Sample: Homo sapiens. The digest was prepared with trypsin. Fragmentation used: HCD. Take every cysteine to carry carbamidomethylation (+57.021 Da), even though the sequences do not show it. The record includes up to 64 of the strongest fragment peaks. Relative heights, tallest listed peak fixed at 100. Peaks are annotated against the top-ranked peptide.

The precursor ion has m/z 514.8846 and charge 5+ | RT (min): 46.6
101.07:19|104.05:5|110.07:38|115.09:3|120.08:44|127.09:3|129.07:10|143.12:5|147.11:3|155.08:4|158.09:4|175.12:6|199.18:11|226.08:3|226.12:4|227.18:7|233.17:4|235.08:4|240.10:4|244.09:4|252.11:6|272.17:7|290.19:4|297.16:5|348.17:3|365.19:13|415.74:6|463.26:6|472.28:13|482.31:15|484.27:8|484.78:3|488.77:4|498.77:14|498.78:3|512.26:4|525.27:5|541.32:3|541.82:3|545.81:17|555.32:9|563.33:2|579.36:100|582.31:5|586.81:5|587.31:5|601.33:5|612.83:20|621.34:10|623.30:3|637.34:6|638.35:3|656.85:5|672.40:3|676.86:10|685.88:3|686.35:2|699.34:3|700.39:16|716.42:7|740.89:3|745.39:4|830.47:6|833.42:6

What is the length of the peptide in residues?
Residue count: 22.

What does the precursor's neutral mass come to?
M = (m/z − 1.00728) × 5 = 2569.387 Da.

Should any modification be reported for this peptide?
Yes: deamidation on N11.

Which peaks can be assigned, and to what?
175.12: y1, 272.17: y2, 482.31: y4, 579.36: y5, 290.19: y5 2+, 716.42: y6, 830.47: y7, 415.74: y7 2+, 472.28: y8 2+, 545.81: y9 2+, 227.18: b2, 563.33: b5, 700.39: b6, 463.26: b8 2+, 498.77: b9 2+, 555.32: b10 2+, 612.83: b11 2+, 676.86: b12 2+, 740.89: b13 2+, 158.09: y1-NH3, 601.33: y10-NH3 2+, 199.18: a2, 672.40: a6, 226.12: internal PQ, 244.09: internal N[Deamidated]Q, 252.11: internal NH, 297.16: internal PQA, 365.19: internal LNH, 512.26: internal FLNH, 525.27: internal PQAIN[Deamidated], 101.07: immonium Q, 110.07: immonium H, 120.08: immonium F

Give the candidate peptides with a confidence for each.
* LLAHQHPQAIN[Deamidated]QQFLNHPPIPR (90%)
* LLAHQHPQAINQ[Deamidated]QFLNHPPIPR (5%)
The doubt is over which residue is modified.